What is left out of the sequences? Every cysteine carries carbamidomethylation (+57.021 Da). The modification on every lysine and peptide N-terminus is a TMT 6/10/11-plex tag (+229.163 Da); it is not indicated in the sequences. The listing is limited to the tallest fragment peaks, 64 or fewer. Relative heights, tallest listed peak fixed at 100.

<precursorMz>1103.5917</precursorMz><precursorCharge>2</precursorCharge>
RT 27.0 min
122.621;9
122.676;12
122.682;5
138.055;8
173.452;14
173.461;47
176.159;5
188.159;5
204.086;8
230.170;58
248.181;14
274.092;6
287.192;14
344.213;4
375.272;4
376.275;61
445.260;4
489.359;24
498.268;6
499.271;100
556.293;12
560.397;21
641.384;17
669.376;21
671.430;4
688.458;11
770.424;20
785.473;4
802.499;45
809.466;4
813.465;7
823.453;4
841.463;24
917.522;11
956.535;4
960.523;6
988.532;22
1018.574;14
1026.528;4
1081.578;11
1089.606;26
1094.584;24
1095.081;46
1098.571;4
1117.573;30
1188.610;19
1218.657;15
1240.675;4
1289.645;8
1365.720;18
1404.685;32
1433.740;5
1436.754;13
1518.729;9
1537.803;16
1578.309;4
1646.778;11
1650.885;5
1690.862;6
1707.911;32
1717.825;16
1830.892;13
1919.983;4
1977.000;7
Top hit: GPDGLTAFEATDNQAIK (confidence 99%)
Chemical formula: C91[13C]8H158N22[15N]2O32
Share of listed intensity explained: 80%
Bond coverage: 15 of 16
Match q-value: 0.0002
Taxon: Homo sapiens
Stretches of unproven order: P2-D3
Explained peaks:
intact tag: 230.170
b1: 287.192
y1: 376.275
y2: 489.359
b3: 499.271
b4: 556.293
y3: 560.397
a5: 641.384
b5: 669.376
y4-NH3: 671.430
y4: 688.458
b6: 770.424
y5-NH3: 785.473
y5: 802.499
a7: 813.465
b7-H2O: 823.453
b7: 841.463
y6: 917.522
b8: 988.532
y7: 1018.574
y8: 1089.606
precursor-H2O²⁺: 1094.584
precursor-NH3²⁺: 1095.081
b9: 1117.573
b10: 1188.610
y9: 1218.657
b11: 1289.645
y10: 1365.720
b12: 1404.685
y11: 1436.754
b13: 1518.729
y12: 1537.803
b14: 1646.778
y13: 1650.885
y14: 1707.911
b15: 1717.825
b16: 1830.892
y16: 1919.983

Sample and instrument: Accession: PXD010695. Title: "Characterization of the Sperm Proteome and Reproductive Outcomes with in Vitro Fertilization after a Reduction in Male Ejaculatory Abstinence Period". The sample material stems from Homo sapiens. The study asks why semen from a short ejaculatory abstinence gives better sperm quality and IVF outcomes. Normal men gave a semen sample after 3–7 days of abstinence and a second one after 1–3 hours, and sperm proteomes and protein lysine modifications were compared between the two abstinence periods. Conditions of this sample: material: sperm from semen; clinical group: normal. Digestion of the proteins employed trypsin. How were the spectra acquired? On Orbitrap Fusion, using HCD.